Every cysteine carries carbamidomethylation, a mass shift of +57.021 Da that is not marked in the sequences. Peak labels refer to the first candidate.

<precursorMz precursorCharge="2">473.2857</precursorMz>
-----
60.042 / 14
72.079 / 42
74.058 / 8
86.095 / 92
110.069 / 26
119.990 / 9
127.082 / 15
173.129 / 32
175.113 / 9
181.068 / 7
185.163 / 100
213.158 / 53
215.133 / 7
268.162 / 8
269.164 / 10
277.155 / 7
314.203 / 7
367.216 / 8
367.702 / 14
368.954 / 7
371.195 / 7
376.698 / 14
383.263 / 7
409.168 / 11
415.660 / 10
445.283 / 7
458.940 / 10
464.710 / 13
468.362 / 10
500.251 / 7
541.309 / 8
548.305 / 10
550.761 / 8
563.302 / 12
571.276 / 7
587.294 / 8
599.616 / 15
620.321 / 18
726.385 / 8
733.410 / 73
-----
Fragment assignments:
* 563.30 = y5
* 620.32 = y6 +G
* 733.41 = y7 +L
* 213.16 = b2 +VI
* 383.26 = b4 +LG
* 185.16 = a2
* 72.08 = imm. V
* 86.10 = imm. L/I
Call: VILGSVTEK (0.90)
Mods: none; Monoisotopic mass: 944.5542 Da; Intensity explained: 54%; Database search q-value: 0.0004; Protein: Universal stress protein (usp22, I3R9Q8); Neutral mass: 944.557 Da; Order not shown by the fragments: V1-I2, S5-K9

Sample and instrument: Sample origin: Haloferax mediterranei ATCC 33500. Proteolysis: trypsin. Note that fragmentation was by CID.